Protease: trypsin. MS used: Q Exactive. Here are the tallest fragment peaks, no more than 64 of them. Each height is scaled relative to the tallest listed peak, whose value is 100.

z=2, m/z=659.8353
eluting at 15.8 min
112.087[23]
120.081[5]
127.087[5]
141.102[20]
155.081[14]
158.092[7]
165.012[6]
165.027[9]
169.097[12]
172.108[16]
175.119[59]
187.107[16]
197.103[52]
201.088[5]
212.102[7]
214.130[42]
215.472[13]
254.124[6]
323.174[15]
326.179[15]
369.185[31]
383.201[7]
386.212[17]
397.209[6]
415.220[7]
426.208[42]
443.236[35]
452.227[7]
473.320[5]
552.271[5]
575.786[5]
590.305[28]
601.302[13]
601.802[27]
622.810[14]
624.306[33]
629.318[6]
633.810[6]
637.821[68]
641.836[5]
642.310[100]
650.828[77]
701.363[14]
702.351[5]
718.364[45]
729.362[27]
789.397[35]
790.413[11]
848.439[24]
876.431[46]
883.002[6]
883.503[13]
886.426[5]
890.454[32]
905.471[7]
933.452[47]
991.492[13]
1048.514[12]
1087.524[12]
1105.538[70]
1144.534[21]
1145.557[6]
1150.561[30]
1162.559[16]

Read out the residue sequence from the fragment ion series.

Precursor m/z = 659.8353, charge = 2+, neutral mass = 1317.656 Da.

Here is the y series, read from the C-terminus and starting from water plus a proton (19.018):
y1 175.119: +156.101 = R
y 386.212: +211.093 = a gap (could be N + P, in either order)
y 443.236: +57.024 = G
y 590.305: +147.069 = F
y 718.364: +128.059 = a gap (could be Q, or A + G, in either order)
y 789.397: +71.033 = A
y 890.454: +101.057 = T
y 991.492: +101.038 = T
y 1048.514: +57.022 = G
y 1105.538: +57.024 = G
Last y -> MH+ (whole peptide): 213.13 = a gap (could be G + R, or N + V, in either order)

The b series is read from the N-terminus and starts from a proton (1.007):
b2 214.130: +213.123 = a gap (could be G + R, or N + V, in either order)
b 601.302: +387.172 = a gap of unknown composition
b 729.362: +128.060 = a gap (could be Q, or A + G, in either order)
b 876.431: +147.069 = F
b 933.452: +57.021 = G
b 1087.524: +154.072 = a gap (could be G + P, in either order)
b 1144.534: +57.010 = G
From the final b ion to the whole peptide (MH+ minus water): 156.12 = R

Partial sequence: (213.123 Da)GGTTA(128.060 Da)FG(154.072 Da)GR.

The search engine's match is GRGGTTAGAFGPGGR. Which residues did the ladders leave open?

213.123: GR, 213.123 by calculation
128.060: GA, 128.059 by calculation
154.072: PG, 154.074 by calculation
Its calculated mass is 1317.654 Da, and the precursor gives 1317.656.

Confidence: confident
Matched peaks: 175.12 [y1], 386.21 [y4], 443.24 [y5], 590.31 [y6], 718.36 [y8], 789.40 [y9], 890.45 [y10], 991.49 [y11], 1048.51 [y12], 1105.54 [y13], 214.13 [b2], 601.30 [b7], 729.36 [b9], 876.43 [b10], 933.45 [b11], 1087.52 [b13], 1144.53 [b14], 158.09 [y1-NH3], 369.19 [y4-NH3], 426.21 [y5-NH3], 622.81 [y14-NH3++], 197.10 [b2-NH3], 254.12 [b3-NH3], 701.36 [a9], 848.44 [a10], 650.83 [p-H2O++], 127.09 [int. GP-CO], 155.08 [int. GP], 212.10 [int. GPG], 112.09 [R-NH3 immonium], 120.08 [F immonium]